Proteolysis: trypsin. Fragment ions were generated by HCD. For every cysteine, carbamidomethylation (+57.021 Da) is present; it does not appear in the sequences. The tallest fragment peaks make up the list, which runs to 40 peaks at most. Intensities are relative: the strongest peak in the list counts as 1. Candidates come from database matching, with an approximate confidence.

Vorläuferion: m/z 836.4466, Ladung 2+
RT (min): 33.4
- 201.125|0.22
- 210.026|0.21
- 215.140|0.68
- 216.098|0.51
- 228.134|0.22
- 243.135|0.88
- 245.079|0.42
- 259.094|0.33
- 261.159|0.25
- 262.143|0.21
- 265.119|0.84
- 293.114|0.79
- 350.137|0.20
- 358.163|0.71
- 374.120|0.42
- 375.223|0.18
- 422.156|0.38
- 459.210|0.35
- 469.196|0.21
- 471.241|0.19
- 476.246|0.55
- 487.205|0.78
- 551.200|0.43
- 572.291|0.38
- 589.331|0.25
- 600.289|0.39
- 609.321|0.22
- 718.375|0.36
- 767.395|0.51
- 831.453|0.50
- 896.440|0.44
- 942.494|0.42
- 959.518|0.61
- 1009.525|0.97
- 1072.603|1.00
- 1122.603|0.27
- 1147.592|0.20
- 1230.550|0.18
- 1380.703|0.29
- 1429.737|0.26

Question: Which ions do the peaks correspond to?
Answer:
- 261.159: y2
- 476.246: y4
- 589.331: y5
- 718.375: y6
- 831.453: y7
- 959.518: y8
- 1072.603: y9
- 243.135: b2
- 358.163: b3
- 487.205: b4
- 600.289: b5
- 942.494: y8-NH3
- 469.196: b4-H2O
- 215.140: a2
- 459.210: a4
- 572.291: a5
- 216.098: int NT
- 228.134: int IN
- 245.079: int ED
- 374.120: int EDE

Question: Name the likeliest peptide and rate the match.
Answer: LEDEIIQLEINTNK, probability 0.99

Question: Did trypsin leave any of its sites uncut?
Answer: None were missed.

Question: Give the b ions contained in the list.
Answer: b2, b3, b4 and b5.

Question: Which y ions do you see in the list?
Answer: y2, y4, y5, y6, y7, y8 and y9.